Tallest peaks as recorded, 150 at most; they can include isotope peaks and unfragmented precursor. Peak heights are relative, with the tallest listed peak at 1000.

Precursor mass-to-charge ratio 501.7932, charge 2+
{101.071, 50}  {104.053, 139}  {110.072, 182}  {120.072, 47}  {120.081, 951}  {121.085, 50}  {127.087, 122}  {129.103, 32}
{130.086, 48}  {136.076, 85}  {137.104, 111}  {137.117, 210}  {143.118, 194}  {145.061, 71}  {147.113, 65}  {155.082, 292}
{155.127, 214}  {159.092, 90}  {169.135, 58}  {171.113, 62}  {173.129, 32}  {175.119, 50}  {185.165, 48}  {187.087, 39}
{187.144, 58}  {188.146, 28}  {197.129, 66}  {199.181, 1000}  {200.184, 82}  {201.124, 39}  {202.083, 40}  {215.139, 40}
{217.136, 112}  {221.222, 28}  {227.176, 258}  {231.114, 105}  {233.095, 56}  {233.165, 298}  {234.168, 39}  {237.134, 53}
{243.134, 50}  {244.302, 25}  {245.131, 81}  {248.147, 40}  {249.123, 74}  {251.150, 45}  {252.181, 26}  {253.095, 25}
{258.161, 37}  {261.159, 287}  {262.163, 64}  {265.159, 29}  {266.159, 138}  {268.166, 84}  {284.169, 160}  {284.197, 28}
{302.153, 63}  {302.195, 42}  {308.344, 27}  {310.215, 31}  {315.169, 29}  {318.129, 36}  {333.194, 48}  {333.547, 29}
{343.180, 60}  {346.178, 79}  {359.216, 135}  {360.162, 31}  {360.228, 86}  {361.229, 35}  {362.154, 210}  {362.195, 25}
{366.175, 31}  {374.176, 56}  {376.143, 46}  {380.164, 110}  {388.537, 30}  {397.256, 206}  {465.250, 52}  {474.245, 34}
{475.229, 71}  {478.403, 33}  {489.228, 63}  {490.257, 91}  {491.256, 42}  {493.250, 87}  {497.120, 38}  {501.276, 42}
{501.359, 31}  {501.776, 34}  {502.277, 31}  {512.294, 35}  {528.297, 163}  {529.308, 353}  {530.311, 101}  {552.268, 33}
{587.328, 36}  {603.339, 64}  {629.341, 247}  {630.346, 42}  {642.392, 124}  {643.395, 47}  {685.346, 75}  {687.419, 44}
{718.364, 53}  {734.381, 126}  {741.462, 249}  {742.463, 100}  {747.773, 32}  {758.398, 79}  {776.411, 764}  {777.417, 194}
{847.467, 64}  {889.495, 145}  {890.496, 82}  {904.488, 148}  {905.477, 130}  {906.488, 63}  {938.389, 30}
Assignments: 155.127 is y1 +K[+8.0142]; 284.169 is y2 +E; 397.256 is y3 +L; 528.297 is y4 +M; 629.341 is y5 +T; 776.411 is y6 +F; 889.495 is y7 +L; 227.176 is b2 +LL; 137.117 is y1-H2O; 266.159 is y2-H2O; 758.398 is y6-H2O; 199.181 is a2; 346.178 is int(TML); 362.154 is int(FTM-H2O); 374.176 is int(MLE); 380.164 is int(FTM); 493.250 is int(LFTM); 104.053 is M immonium; 120.081 is F immonium; 121.085 is F immonium M+1; 200.184 is a2 M+1; 630.346 is y5 M+1; 777.417 is y6 M+1; 890.496 is y7 M+1
Possible peptides: {"LLFTMLEK[+8.0142]": "99%"}
Molecular formula: C41[13C]6H79N7[15N]2O12S
Calculated mass: 1001.5711 Da
Share of listed intensity explained: 45%
Backbone bonds with an ion: 7 of 7
Species: Homo sapiens
Precursor neutral mass: 1001.572 Da

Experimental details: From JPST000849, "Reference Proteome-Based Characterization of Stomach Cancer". The sample was prepared from Homo sapiens. Sample details: strain: SNU-1; material: cells; health: stomach cancer; fraction: fraction 7. Peptides were produced with trypsin as the protease. Data were collected with HCD fragmentation on Q Exactive.